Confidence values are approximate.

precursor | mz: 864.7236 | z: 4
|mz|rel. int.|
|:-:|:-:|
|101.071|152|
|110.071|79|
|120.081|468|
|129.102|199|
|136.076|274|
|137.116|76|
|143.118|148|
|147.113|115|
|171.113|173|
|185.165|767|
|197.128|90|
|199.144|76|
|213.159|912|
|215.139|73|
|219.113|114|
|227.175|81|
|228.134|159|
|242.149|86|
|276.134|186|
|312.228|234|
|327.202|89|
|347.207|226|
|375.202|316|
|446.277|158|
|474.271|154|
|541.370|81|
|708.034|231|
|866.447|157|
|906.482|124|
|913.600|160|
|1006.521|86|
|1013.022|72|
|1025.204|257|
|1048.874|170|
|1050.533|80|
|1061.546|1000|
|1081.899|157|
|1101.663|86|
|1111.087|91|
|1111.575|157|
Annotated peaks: 147.113 = y1 | 541.370 = y5 | 1101.663 = y10 | 213.159 = b2 | 312.228 = b3 | 129.102 = y1-H2O | 185.165 = a2 | 228.134 = internal VAG | 327.202 = internal VVAG | 474.271 = internal TPFK | 101.071 = Q immonium | 120.081 = F immonium
Peptide call: IVVAGNNEDVSFSRPADLDLIQSTPFKPLALK with an M+1 precursor
Estimated confidence: 45%
Other contenders: IVVAGN[Deamidated]NEDVSFSRPADLDLIQSTPFKPLALK 5%; IVVAGNN[Deamidated]EDVSFSRPADLDLIQSTPFKPLALK 5%; other 45%

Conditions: The biological material was derived from Homo sapiens. Digestion: trypsin. Fragmented using HCD.